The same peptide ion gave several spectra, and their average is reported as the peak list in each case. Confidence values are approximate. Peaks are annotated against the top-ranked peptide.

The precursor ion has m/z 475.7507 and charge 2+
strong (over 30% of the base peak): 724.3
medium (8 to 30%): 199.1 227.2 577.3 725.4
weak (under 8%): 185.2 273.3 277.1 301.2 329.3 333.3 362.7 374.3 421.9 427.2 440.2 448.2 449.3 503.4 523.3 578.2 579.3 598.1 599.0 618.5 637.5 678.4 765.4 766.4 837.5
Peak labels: [(333.3, "y_3 +GTR"), (448.2, "y_4 +D"), (577.3, "y_5 +E"), (724.3, "y_6 +F"), (362.7, "y_6++"), (837.5, "y_7 +I"), (227.2, "b_2 +LI"), (199.1, "a_2"), (449.3, "y_4 iso1"), (578.2, "y_5 iso1"), (725.4, "y_6 iso1")]
Peptide call: LIFEDGTR
Estimated confidence: high, 99%
Formula: C42H67N11O14 | Calculated monoisotopic mass: 949.4869 Da | Bonds covered: 5 of 7 | Protein's organism: Schizosaccharomyces pombe

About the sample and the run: Taxonomy: Schizosaccharomyces pombe. Peptides were fragmented with CID. MS2 resolution: low (0.5 m/z tolerance).